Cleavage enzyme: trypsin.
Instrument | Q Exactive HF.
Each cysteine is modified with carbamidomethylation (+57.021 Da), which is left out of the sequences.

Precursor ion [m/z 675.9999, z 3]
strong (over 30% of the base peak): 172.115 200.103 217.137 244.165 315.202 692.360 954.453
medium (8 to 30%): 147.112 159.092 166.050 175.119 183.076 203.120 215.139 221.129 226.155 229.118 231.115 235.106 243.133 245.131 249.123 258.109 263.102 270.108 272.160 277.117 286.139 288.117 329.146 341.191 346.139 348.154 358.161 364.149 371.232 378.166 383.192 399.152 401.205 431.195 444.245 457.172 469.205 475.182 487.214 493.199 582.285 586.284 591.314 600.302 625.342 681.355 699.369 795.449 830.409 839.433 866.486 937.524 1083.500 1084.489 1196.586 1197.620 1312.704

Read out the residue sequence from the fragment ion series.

Precursor m/z = 675.9999, charge = 3+, neutral mass = 2024.978 Da.

Starting from water plus a proton (19.018), the y series reads from the C-terminus:
y1 147.112: +128.094 = K
y2 244.165: +97.053 = P
y3 315.202: +71.037 = A
y4 444.245: +129.043 = E
y5 591.314: +147.069 = F
y6 692.360: +101.046 = T
y7 839.433: +147.073 = F
y8 954.453: +115.020 = D
y9 1083.500: +129.047 = E
y10 1196.586: +113.086 = L/I
Final y -> MH+: 829.40 = an open gap

b series | from N-terminus | start H+ (1.007):
b2 200.103: +199.096 = possibly A + Q (order not shown)
b3 329.146: +129.043 = E
b5 487.214: +158.068 = possibly A + S, or G + T (order not shown)
b6 600.302: +113.088 = L/I
b7 699.369: +99.067 = V
b8 830.409: +131.040 = M

These steps get as far as (199.096 Da)E(158.068 Da)LVMLEDFTFEAPK, leaving the gaps open. L stands for leucine or isoleucine, which have the same mass.

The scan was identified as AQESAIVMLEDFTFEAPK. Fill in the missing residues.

AQ accounts for the 199.096 gap (calc. 199.096).
SA accounts for the 158.068 gap (calc. 158.069).
Total: 2024.976 Da calculated, 2024.978 Da from the precursor.

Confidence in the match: firm
Fragment matches: 147.112 [y1], 244.165 [y2], 315.202 [y3], 444.245 [y4], 591.314 [y5], 692.360 [y6], 839.433 [y7], 954.453 [y8], 1083.500 [y9], 1196.586 [y10], 200.103 [b2], 329.146 [b3], 487.214 [b5], 600.302 [b6], 699.369 [b7], 830.409 [b8], 226.155 [y2-H2O], 183.076 [b2-NH3], 399.152 [b4-NH3], 469.205 [b5-H2O], 582.285 [b6-H2O], 681.355 [b7-H2O], 203.120 [internal VM-CO], 215.139 [internal LE-CO], 217.137 [internal ML-CO], 221.129 [internal FT-CO], 231.115 [internal VM], 235.106 [internal DF-CO], 243.133 [internal LE], 245.131 [internal ML], 249.123 [internal FT], 258.109 [internal QE], 263.102 [internal DF], 270.108 [internal ESA-H2O], 272.160 [internal SAI], 277.117 [internal FE], 288.117 [internal ESA], 346.139 [internal DFT-H2O], 348.154 [internal FEA], 358.161 [internal LED], 364.149 [internal DFT], 378.166 [internal TFE], 401.205 [internal ESAI]